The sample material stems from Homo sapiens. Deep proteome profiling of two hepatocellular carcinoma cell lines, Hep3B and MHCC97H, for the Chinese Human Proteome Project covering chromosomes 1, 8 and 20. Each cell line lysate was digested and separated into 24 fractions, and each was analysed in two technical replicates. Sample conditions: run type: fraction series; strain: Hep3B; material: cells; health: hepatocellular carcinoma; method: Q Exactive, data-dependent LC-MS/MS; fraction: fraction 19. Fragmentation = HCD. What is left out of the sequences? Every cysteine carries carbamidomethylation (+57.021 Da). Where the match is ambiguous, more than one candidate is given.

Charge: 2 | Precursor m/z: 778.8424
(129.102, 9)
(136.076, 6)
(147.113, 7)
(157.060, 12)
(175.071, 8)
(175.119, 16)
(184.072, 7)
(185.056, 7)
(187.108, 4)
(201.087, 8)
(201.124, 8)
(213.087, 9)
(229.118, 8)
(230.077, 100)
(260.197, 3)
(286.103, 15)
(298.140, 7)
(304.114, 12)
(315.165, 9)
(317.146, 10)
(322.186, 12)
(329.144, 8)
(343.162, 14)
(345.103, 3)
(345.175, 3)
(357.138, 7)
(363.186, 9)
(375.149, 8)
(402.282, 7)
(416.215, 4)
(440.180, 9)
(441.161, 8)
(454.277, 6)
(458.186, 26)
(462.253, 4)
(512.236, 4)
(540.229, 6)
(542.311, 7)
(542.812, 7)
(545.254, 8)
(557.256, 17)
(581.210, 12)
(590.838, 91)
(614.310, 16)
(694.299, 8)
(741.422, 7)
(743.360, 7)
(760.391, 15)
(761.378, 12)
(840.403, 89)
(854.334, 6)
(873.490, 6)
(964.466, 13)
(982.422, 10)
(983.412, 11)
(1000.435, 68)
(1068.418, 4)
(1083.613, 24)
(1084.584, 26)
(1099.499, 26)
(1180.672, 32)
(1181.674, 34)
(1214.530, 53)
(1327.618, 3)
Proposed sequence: NN[Deamidated]IDVCPECGHLK (75%); or N[Deamidated]NIDVCPECGHLK (25%)
The site of the modification is ambiguous.
Protein match: Large ribosomal subunit protein bL32m (MRPL32, Q9BYC8)
Organism: Homo sapiens
Measured neutral mass: 1555.670 Da
Marked peaks (first sequence):
ion	m/z
y1	147.11
y2	260.20
y4	454.28
y5	614.31
y7	840.40
y8	1000.44
y9	1099.50
y10	1214.53
y11	1327.62
b2	230.08
b3	343.16
b4	458.19
b5	557.26
y1-H2O	129.10
y8-H2O	982.42
y8-NH3	983.41
b4-H2O	440.18
b4-NH3	441.16
b5-NH3	540.23
a3	315.17
int(N[Deamidated]I-CO)	201.12
int(N[Deamidated]I)	229.12
int(PECGH)	581.21
int(PECGHL)	694.30